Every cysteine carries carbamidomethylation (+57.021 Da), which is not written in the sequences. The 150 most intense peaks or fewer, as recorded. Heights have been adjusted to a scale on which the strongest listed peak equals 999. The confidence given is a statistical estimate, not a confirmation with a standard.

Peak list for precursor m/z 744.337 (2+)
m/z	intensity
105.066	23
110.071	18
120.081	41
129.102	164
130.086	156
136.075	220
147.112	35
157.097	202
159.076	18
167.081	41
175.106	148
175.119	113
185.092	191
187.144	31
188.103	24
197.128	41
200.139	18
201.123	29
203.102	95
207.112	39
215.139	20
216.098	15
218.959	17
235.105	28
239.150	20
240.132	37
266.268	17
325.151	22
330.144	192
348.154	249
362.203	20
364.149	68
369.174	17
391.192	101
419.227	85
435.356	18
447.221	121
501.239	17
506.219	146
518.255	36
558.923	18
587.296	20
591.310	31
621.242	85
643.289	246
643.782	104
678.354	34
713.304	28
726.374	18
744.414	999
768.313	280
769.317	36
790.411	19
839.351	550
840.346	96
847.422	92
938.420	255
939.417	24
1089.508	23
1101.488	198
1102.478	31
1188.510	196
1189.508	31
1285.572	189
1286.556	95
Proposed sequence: TTPSYVAFN[Deamidated]DSER
Probability: 99%
PTMs: deamidation on N9 | Formula: C64H94N16O25 | Monoisotopic mass: 1486.6576 Da | Bond coverage: 10 of 12 | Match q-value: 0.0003 | Observed mass: 1486.659 Da | Residues the ladder does not order: S11-E12
Fragment annotation: 175.119 y1, 391.192 y3, 506.219 y4, 621.242 y5, 768.313 y6, 839.351 y7, 938.420 y8, 1101.488 y9, 1188.510 y10, 1285.572 y11, 643.289 y11^2, 203.102 b2, 185.092 b2-H2O, 369.174 b4-H2O, 175.106 a2, 330.144 int PSY-H2O, 348.154 int PSY, 447.221 int PSYV, 120.081 imm F, 136.075 imm Y, 769.317 y6 iso1, 840.346 y7 iso1, 939.417 y8 iso1, 1189.508 y10 iso1

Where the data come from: The origin of the sample is Trichoplax sp. H2. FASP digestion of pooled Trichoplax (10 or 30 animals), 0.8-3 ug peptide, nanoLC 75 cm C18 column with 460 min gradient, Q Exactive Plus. The sample: material: whole animals. The digest was prepared with trypsin. Fragmented by HCD.